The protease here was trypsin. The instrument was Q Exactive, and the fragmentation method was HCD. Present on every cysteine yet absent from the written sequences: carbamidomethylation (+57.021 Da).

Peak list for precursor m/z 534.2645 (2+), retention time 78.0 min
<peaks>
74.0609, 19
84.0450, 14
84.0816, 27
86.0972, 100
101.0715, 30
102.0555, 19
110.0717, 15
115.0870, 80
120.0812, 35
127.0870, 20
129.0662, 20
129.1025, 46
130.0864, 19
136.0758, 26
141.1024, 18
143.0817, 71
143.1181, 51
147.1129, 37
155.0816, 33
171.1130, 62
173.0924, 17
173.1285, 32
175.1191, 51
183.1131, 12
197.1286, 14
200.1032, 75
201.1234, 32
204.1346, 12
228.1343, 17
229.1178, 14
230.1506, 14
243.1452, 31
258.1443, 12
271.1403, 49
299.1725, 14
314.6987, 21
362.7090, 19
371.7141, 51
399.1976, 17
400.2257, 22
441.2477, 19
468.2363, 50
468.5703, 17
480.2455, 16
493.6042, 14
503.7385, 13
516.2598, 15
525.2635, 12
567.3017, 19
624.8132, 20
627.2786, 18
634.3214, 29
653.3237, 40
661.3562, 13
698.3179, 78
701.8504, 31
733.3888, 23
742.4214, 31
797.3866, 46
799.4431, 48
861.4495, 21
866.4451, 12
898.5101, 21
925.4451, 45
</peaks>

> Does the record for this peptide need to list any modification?
Yes, list oxidation on M7.

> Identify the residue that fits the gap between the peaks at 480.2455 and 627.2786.
The gap amounts to 147.0331; the matching residue is methionine (M) with oxidation at residue mass 147.0354.

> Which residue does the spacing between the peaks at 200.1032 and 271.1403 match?
Peak-to-peak difference 71.0371; matches alanine (A), residue mass 71.0371.

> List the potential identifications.
AAGAVAM[Oxidation]FGEK - 99%

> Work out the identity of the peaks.
147.1129: y1, 480.2455: y4, 627.2786: y5, 698.3179: y6, 797.3866: y7, 399.1976: y7²⁺, 925.4451: y9, 143.0817: b2, 200.1032: b3, 271.1403: b4, 441.2477: b6, 129.1025: y1-H2O, 130.0864: y1-NH3, 258.1443: y2-H2O, 634.3214: y6-CH4SO, 733.3888: y7-CH4SO, 861.4495: y9-CH4SO, 115.0870: a2, 243.1452: a4, 525.2635: p-H2O²⁺, 228.1343: int GAV, 299.1725: int AGAV, 84.0450: imm E-H2O, 84.0816: imm K-NH3, 102.0555: imm E, 120.0812: imm F

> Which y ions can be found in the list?
y1, y4, y5, y6, y7 and y9.

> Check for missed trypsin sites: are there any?
No missed cleavages.

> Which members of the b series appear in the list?
b2, b3, b4 and b6.

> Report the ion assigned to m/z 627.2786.
m/z 627.2786 corresponds to y5, i.e. the last 5 residues (MFGEK), charge 1+.